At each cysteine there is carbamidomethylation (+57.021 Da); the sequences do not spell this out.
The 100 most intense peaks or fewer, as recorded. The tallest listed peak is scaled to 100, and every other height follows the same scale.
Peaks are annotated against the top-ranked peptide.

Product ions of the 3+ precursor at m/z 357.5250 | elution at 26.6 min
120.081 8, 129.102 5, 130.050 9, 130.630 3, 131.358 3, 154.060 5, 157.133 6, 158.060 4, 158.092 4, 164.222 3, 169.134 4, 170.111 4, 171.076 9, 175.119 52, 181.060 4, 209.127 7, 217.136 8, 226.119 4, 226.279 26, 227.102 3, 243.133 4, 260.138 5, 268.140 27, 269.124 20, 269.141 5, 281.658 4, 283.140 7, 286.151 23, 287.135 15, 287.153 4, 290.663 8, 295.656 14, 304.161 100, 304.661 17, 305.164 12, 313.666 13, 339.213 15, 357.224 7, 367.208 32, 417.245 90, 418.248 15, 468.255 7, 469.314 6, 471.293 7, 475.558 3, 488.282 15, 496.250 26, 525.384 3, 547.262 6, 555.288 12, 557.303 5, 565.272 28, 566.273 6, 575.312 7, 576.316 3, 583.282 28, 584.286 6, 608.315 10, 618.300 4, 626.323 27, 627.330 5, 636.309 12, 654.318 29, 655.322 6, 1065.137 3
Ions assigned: no assignments
Leading candidate: no confident match
Neutral mass: 1069.553 Da

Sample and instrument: Organisms in this study: Synechocystis sp. PCC 6803 and Chlamydomonas reinhardtii. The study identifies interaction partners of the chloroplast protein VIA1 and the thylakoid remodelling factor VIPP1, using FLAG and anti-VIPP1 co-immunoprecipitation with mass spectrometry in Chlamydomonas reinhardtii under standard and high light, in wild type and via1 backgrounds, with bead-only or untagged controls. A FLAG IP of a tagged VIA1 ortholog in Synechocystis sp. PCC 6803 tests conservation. The sample: extract: co-immunoprecipitation eluate, in-gel trypsin digest. Protein cleavage by trypsin. The technique used to fragment the peptides was HCD.